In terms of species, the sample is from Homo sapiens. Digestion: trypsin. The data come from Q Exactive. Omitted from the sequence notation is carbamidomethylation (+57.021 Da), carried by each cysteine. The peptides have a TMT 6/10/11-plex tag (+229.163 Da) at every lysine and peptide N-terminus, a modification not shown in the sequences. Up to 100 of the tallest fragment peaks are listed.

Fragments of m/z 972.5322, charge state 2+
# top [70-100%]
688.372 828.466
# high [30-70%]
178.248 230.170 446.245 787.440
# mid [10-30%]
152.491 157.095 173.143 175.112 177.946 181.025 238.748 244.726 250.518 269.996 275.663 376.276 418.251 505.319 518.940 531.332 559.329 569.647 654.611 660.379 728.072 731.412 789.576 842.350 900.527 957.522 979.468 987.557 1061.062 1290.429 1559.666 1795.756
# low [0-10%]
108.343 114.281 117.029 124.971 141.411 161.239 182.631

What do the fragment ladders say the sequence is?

Precursor: m/z 972.5322; charge: 2+; neutral mass: 1943.050 Da.

y ions, from the C-terminus, starting at water plus a proton (19.018):
y1 376.276: +357.258 = K(+229.16)
y2 505.319: +129.043 = E
y4 731.412: +226.093 = a gap that may be E + P (this step gives no order)
y5 828.466: +97.054 = P
Interval from the last y ion to the full peptide (MH+): 1115.59 = an unassigned stretch

b ladder (N-terminus first), start = proton (1.007):
b2 446.245: +445.238 = a gap that may be D + T, or E + S, after taking off the terminal +229.16 (this step gives no order)
b3 559.329: +113.084 = L/I
b4 688.372: +129.043 = E
b5 787.440: +99.068 = V
b6 900.527: +113.087 = L/I
b7 987.557: +87.030 = S

b 987.557 plus y 828.466 differs from the neutral mass plus two protons by 129.04 = E

These singly charged ions give only part of the sequence: <445.238>LEVLSEP<226.093>EK. L is written for L/I.

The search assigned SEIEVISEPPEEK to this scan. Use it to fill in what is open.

445.238 = [+229.1629]-SE (calculated 445.238)
226.093 = PE (calculated 226.095)
The whole peptide comes to 1943.050 Da, against 1943.050 measured.

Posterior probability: 0.99
Fragment assignments: 230.17 [intact tag], 376.28 [y1], 418.25 [a2], 446.25 [b2], 505.32 [y2], 531.33 [a3], 559.33 [b3], 660.38 [a4], 688.37 [b4], 731.41 [y4], 787.44 [b5], 828.47 [y5], 900.53 [b6], 987.56 [b7]